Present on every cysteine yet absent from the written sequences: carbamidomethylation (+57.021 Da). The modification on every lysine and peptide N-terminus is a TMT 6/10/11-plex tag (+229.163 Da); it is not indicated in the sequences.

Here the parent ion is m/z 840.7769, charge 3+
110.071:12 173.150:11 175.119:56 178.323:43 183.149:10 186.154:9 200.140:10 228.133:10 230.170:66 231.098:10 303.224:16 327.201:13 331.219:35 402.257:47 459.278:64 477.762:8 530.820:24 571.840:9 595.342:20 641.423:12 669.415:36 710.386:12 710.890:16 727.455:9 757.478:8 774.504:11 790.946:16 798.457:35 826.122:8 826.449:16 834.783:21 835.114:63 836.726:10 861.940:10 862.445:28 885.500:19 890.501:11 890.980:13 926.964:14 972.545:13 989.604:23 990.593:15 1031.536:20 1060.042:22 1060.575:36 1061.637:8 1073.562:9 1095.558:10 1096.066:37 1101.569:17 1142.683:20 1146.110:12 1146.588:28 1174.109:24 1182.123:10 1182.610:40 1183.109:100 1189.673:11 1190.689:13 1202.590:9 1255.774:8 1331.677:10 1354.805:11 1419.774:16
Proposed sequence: TAGPLESSETEEASQLKER, firm
PTMs: only the fixed ones; Bond coverage: 12 of 18; From protein: Ribosome-binding protein 1 (RRBP1, Q9P2E9); Location: 1334-1352; Protein's organism: Homo sapiens; Neutral mass: 2519.309 Da; Stretches of unproven order: P4-L5, S8-E9, T10-E11, S14-Q15, L16-E18
Peaks accounted for: 175.119 -> y1, 230.170 -> tag ion, 231.098 -> internal ET, 303.224 -> a1, 331.219 -> b1, 402.257 -> b2, 459.278 -> b3, 530.820 -> y7²⁺, 595.342 -> y8²⁺, 641.423 -> a5, 669.415 -> b5, 710.386 -> y10²⁺, 710.890 -> y10²⁺ 13C, 757.478 -> y4-NH3, 774.504 -> y4, 798.457 -> b6, 834.783 -> precursor-H2O³⁺, 835.114 -> precursor-NH3³⁺, 861.940 -> y13²⁺, 885.500 -> b7, 989.604 -> y6, 1031.536 -> y16²⁺, 1060.042 -> y17²⁺, 1095.558 -> y18²⁺, 1101.569 -> b9, 1189.673 -> y8, 1419.774 -> y10

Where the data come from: In terms of species, the sample is from Homo sapiens. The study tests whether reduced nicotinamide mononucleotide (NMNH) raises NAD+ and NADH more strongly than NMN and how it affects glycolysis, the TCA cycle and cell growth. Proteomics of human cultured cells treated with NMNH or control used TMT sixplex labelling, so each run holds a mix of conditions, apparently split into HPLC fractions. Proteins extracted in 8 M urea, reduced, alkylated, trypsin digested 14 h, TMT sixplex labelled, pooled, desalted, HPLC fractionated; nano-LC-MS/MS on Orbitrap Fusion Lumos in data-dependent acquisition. Experimental condition: material: cultured cells. The peptides come from proteins digested with trypsin. The measurements used Orbitrap Fusion Lumos as the mass spectrometer and HCD for fragmentation.